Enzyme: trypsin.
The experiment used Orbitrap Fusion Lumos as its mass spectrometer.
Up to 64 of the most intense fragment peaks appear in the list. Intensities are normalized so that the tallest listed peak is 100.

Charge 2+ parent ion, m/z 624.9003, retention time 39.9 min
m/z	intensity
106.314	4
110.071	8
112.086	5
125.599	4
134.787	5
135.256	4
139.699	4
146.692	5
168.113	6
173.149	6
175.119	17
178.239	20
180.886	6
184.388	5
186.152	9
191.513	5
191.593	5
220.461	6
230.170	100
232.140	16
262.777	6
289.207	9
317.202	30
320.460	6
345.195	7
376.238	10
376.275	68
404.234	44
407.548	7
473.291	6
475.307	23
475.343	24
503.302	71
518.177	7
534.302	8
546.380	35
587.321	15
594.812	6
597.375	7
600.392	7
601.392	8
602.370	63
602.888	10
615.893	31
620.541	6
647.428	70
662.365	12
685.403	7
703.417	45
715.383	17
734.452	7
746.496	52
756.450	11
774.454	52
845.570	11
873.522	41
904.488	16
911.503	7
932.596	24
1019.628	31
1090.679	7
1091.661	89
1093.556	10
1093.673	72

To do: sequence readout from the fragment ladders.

With a charge of 2+, the precursor at m/z 624.9003 amounts to 1247.786 Da as a neutral molecule.

y-ion series, C-terminus onward, starting at 19.018 (water plus a proton):
y1 376.275: +357.257 = K(+229.16)
y2 475.343: +99.068 = V
y3 546.380: +71.037 = A
y4 647.428: +101.048 = T
y5 746.496: +99.068 = V
y6 845.570: +99.074 = V
y7 932.596: +87.026 = S
Step from the final y ion to the whole peptide (MH+): 316.20 = S with the terminal +229.16

b-ion series, N-terminus onward, starting at 1.007 (a proton):
b1 317.202: +316.195 = S with the terminal +229.16
b2 404.234: +87.032 = S
b3 503.302: +99.068 = V
b4 602.370: +99.068 = V
b5 703.417: +101.047 = T
b6 774.454: +71.037 = A
b7 873.522: +99.068 = V
From the end of the b ladder to the whole peptide (MH+, less water): 357.26 = K(+229.16)

Record: peptide (tmt)-SSVVTAVK(tmt), matched; mass 1247.785 Da, calculated.

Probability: 0.99
Annotation: [(230.170, "whole tag"), (289.207, "a1"), (317.202, "b1"), (376.238, "a2"), (376.275, "y1"), (404.234, "b2"), (475.307, "a3"), (475.343, "y2"), (503.302, "b3"), (546.380, "y3"), (602.370, "b4"), (615.893, "parent-H2O++"), (647.428, "y4"), (685.403, "b5-H2O"), (703.417, "b5"), (746.496, "y5"), (756.450, "b6-H2O"), (774.454, "b6"), (845.570, "y6"), (873.522, "b7"), (932.596, "y7")]